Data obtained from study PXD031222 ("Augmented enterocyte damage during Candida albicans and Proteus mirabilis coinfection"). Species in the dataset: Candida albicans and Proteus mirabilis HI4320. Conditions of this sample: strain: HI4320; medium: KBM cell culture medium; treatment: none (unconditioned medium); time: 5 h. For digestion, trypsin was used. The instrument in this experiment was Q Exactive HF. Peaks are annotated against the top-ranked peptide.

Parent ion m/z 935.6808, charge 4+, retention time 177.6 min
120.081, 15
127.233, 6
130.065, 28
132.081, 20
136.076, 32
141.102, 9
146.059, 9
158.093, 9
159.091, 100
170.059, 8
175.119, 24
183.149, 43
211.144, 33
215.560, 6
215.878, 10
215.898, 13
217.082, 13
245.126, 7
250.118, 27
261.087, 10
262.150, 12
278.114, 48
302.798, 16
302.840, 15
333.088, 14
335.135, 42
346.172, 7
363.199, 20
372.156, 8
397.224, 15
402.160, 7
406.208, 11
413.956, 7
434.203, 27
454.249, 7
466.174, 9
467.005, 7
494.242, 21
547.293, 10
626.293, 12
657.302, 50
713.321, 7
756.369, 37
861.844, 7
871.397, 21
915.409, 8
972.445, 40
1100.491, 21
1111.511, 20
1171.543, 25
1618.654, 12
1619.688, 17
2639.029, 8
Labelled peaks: imm(Y) at 136.076, y1-NH3 at 158.093, imm(W) at 159.091, y1 at 175.119, internal LP-CO at 183.149, internal LP at 211.144, internal DT at 217.082, y2-NH3 at 245.126, a2 at 250.118, b2-NH3 at 261.087, y2 at 262.150, b2 at 278.114, b3 at 335.135, y3-NH3 at 346.172, y3 at 363.199, internal PLW at 397.224, internal DTNA at 402.160, a4 at 406.208, b4 at 434.203, y4 at 494.242, internal PLWGGD at 626.293, y5 at 657.302, y6 at 756.369, y7 at 871.397, y8 at 972.445, b10 at 1111.511, y10 at 1171.543
Call: NYGVIYDTNAWTDVLPLWGGDSMAQTDVYMTSR (0.99)
Bond coverage: 13 of 32 | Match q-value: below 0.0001 | Neutral mass: 3738.694 Da